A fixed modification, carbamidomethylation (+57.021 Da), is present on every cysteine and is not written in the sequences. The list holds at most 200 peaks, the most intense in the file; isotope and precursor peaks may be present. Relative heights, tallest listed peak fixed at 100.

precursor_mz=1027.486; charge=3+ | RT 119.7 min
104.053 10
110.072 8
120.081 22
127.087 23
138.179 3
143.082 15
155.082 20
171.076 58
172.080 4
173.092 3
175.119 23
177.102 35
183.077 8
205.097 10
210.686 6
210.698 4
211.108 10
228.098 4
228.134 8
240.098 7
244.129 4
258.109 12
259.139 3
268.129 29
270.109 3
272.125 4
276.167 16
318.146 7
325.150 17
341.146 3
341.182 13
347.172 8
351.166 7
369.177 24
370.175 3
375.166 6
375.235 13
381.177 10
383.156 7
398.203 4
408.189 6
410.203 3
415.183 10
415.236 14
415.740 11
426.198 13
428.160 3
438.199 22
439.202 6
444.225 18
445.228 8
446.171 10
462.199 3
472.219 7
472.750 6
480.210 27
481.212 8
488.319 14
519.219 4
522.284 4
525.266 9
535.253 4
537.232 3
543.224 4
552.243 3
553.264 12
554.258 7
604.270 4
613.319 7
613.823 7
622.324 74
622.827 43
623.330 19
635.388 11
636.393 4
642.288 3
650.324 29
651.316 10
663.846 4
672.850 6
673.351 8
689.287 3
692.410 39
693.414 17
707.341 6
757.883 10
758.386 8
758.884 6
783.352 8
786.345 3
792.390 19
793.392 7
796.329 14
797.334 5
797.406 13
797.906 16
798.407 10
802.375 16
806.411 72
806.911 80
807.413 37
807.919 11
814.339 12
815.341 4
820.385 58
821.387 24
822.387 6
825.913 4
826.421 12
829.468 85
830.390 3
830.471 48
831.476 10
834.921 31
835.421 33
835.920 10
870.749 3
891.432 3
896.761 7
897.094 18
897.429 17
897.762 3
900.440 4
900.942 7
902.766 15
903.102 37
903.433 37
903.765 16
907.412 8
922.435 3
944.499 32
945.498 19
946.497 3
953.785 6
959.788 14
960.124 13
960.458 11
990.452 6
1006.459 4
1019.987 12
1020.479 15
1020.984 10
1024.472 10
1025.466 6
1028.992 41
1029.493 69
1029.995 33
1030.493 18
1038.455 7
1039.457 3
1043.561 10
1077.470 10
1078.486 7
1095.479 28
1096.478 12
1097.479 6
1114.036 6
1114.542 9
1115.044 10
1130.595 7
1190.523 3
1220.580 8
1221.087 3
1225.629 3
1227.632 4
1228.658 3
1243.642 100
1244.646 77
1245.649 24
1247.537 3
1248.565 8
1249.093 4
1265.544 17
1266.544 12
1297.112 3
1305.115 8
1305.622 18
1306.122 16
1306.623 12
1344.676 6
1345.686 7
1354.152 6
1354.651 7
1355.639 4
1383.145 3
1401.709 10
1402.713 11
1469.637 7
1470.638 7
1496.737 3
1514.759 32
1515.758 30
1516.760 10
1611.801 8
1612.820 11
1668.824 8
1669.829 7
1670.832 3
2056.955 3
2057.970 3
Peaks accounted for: 104.053 immonium M, 110.072 immonium H, 120.081 immonium F, 127.087 internal-GP-CO, 143.082 internal-P[Oxidation]G-CO, 155.082 internal-GP, 171.076 internal-P[Oxidation]G, 172.080 internal-P[Oxidation]G isotope, 175.119 y1, 177.102 a2, 205.097 b2, 211.108 internal-PP[Oxidation], 240.098 internal-P[Oxidation]GS-H2O, 258.109 internal-P[Oxidation]GS, 259.139 y2-NH3, 268.129 internal-P[Oxidation]GP, 270.109 internal-GPD, 272.125 internal-P[Oxidation]GT, 276.167 y2, 318.146 b3, 325.150 internal-GPP[Oxidation]G, 341.182 internal-GLP[Oxidation]G, 347.172 a4, 369.177 internal-PP[Oxidation]GT, 375.166 b4, 375.235 y3, 381.177 internal-P[Oxidation]GPP[Oxidation], 383.156 internal-P[Oxidation]GPD, 415.183 internal-P[Oxidation]SVD, 415.236 y7^2+, 415.740 y7^2+ isotope, 438.199 internal-P[Oxidation]GPP[Oxidation]G, 439.202 internal-P[Oxidation]GPP[Oxidation]G isotope, 444.225 a5, 445.228 a5 isotope, 446.171 internal-P[Oxidation]GSMG, 472.219 b5, 472.750 y8^2+, 480.210 internal-PP[Oxidation]GPD, 481.212 internal-PP[Oxidation]GPD isotope, 488.319 y4, 522.284 y9^2+, 535.253 internal-P[Oxidation]GPP[Oxidation]GP, 537.232 internal-PP[Oxidation]GPDG, 543.224 internal-P[Oxidation]GSMGP, 552.243 internal-P[Oxidation]SVDH, 553.264 internal-P[Oxidation]GPDGL, 613.319 y11-H2O^2+, 613.823 y11-H2O^2+ isotope, 622.324 y11^2+, 622.827 y11^2+ isotope, 623.330 y11^2+ 2nd isotope, 635.388 y5, 636.393 y5 isotope, 642.288 b7, 663.846 y12-H2O^2+, 672.850 y12^2+, 673.351 y12^2+ isotope, 692.410 y6, 693.414 y6 isotope, 757.883 y14^2+, 758.386 y14^2+ isotope, 758.884 y14^2+ 2nd isotope, 797.406 y15-H2O^2+, 797.906 y15-H2O^2+ isotope, 798.407 y15-H2O^2+ 2nd isotope, 806.411 y15^2+, 806.911 y15^2+ isotope, 807.413 y15^2+ 2nd isotope, 807.919 y15^2+ 3rd isotope, 825.913 y16-H2O^2+, 829.468 y7, 830.471 y7 isotope, 831.476 y7 2nd isotope, 834.921 y16^2+, 835.421 y16^2+ isotope, 835.920 y16^2+ 2nd isotope, 891.432 y17-H2O^2+, 900.440 y17^2+, 900.942 y17^2+ isotope, 944.499 y8, 945.498 y8 isotope, 946.497 y8 2nd isotope, 1006.459 b11-H2O, 1019.987 y20-H2O^2+, 1020.479 y20-H2O^2+ isotope, 1020.984 y20-H2O^2+ 2nd isotope, 1024.472 b11, 1043.561 y9, 1114.036 y22^2+, 1114.542 y22^2+ isotope, 1115.044 y22^2+ 2nd isotope, 1130.595 y10, 1225.629 y11-H2O, 1243.642 y11, 1244.646 y11 isotope, 1245.649 y11 2nd isotope, 1305.115 y26^2+, 1305.622 y26^2+ isotope, 1306.122 y26^2+ 2nd isotope, 1306.623 y26^2+ 3rd isotope, 1401.709 y13, 1402.713 y13 isotope, 1469.637 b16, 1470.638 b16 isotope, 1496.737 y14-H2O, 1514.759 y14, 1515.758 y14 isotope, 1516.760 y14 2nd isotope, 1611.801 y15, 1668.824 y16, 1669.829 y16 isotope, 1670.832 y16 2nd isotope
Peptide candidates:
#1 GFP[Oxidation]GPP[Oxidation]GPDGLP[Oxidation]GSMGPP[Oxidation]GTP[Oxidation]SVDHGFLVTR | 60%
#2 GFP[Oxidation]GPP[Oxidation]GPDGLPGSM[Oxidation]GPP[Oxidation]GTP[Oxidation]SVDHGFLVTR | 5%
These differ only in where the modification sits.
Observed mass: 3079.436 Da

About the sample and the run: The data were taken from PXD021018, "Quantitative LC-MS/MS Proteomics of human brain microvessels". Material from Homo sapiens was analysed. Label-free quantitative proteomics of microvessels isolated from human brain samples to measure drug-metabolizing enzymes, transporters and other proteins for use in physiologically based pharmacokinetic models. The samples are individual donor brains. Sample conditions: material: brain microvessels; extract: tryptic peptides (FASP). Proteins were proteolysed with trypsin. Fragmentation: HCD; instrument: Q Exactive HF.